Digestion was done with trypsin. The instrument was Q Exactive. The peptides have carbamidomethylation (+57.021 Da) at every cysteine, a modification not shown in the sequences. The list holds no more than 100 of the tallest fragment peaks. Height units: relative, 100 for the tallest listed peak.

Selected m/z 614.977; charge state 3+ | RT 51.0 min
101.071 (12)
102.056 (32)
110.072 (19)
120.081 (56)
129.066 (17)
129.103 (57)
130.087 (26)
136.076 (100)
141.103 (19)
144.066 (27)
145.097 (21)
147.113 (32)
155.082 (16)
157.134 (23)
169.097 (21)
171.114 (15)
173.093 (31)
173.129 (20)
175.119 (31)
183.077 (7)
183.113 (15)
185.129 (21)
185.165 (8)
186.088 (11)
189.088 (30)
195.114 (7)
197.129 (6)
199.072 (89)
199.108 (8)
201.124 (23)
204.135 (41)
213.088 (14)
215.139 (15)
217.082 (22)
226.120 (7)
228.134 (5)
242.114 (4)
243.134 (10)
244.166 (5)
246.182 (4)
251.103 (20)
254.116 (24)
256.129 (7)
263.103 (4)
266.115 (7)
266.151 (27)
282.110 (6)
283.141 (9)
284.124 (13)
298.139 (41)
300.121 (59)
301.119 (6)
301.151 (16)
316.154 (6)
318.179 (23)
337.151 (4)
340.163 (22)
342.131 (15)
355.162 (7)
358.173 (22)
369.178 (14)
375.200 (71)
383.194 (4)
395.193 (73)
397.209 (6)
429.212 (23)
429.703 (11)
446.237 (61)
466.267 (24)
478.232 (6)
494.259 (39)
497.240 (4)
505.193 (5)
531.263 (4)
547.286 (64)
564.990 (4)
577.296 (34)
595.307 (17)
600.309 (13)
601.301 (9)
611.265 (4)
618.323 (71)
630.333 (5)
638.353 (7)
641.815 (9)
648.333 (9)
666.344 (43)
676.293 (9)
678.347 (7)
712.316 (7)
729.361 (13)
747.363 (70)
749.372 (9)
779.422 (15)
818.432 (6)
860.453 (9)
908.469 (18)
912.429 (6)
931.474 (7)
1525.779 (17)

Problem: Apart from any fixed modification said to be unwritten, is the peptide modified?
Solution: No, none.

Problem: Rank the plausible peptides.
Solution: DTTPPAEVTALEATAGNGK [very high, 99%]

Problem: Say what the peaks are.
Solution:
- 147.113: y1+
- 204.135: y2+
- 318.179: y3+
- 375.200: y4+
- 446.237: y5+
- 547.286: y6+
- 618.323: y7+
- 747.363: y8+
- 860.453: y9+
- 931.474: y10+
- 666.344: y14++
- 1525.779: y16+
- 217.082: b2+
- 712.316: b7+
- 912.429: b9+
- 129.103: y1-H2O+
- 130.087: y1-NH3+
- 301.151: y3-NH3+
- 358.173: y4-NH3+
- 429.212: y5-NH3+
- 600.309: y7-H2O+
- 601.301: y7-NH3+
- 729.361: y8-H2O+
- 199.072: b2-H2O+
- 300.121: b3-H2O+
- 189.088: a2+
- 101.071: internal AG-CO
- 129.066: internal AG
- 141.103: internal PA-CO
- 145.097: internal TA-CO
- 155.082: internal TA-H2O
- 157.134: internal AL-CO
- 169.097: internal PA
- 171.114: internal TP-CO
- 173.093: internal TA
- 173.129: internal VT-CO
- 183.113: internal VT-H2O
- 185.129: internal AL
- 195.114: internal PP
- 199.108: internal TP
- 201.124: internal VT
- 215.139: internal LE-CO
- 243.134: internal LE
- 266.151: internal PPA
- 298.139: internal PAE
- 395.193: internal PPAE
- 397.209: internal TTPP
- 494.259: internal PPAEV
- 595.307: internal PPAEVT
- 102.056: immonium E

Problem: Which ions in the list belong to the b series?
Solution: b2, b7 and b9.

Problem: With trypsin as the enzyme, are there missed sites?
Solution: No missed sites.

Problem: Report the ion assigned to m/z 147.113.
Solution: The ion y1+ accounts for m/z 147.113: the last residue (K), charge 1+.

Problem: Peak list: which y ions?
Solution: y1, y2, y3, y4, y5, y6, y7, y8, y9, y10, y14 and y16.